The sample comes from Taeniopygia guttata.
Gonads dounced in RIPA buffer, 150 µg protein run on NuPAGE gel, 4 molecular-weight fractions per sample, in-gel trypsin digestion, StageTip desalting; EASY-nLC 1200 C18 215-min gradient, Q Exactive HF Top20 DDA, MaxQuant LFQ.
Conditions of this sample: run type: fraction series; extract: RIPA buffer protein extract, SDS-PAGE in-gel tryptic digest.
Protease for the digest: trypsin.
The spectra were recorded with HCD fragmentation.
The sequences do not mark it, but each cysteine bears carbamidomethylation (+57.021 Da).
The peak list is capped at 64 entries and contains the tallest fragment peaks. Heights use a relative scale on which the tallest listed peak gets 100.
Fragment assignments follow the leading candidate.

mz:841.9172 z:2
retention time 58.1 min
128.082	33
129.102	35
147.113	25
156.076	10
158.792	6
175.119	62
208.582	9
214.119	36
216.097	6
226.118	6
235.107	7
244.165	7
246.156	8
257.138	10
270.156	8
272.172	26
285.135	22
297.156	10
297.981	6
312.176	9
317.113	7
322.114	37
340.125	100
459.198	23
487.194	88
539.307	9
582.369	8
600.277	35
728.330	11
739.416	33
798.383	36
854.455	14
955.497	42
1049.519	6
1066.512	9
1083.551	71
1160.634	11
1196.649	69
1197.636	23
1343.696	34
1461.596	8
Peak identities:
| m/z | ion |
|---|---|
| 175.119 | y1 |
| 312.176 | y2 |
| 539.307 | y4 |
| 739.416 | y6 |
| 854.455 | y7 |
| 955.497 | y8 |
| 1083.551 | y9 |
| 1196.649 | y10 |
| 1343.696 | y11 |
| 340.125 | b3 |
| 487.194 | b4 |
| 600.277 | b5 |
| 728.330 | b6 |
| 1066.512 | y9-NH3 |
| 322.114 | b3-H2O |
| 459.198 | a4 |
| 214.119 | VN internal |
| 257.138 | HF-CO internal |
| 285.135 | HF internal |
Candidates:
#1 SDHFIQTDTVNLHR (prob. 0.99)
Modifications: none; Matched intensity: 70%; Protein's organism: Taeniopygia guttata; Measured neutral mass: 1681.820 Da; Order not shown by the fragments: S1-H3, T9-V10, N11-L12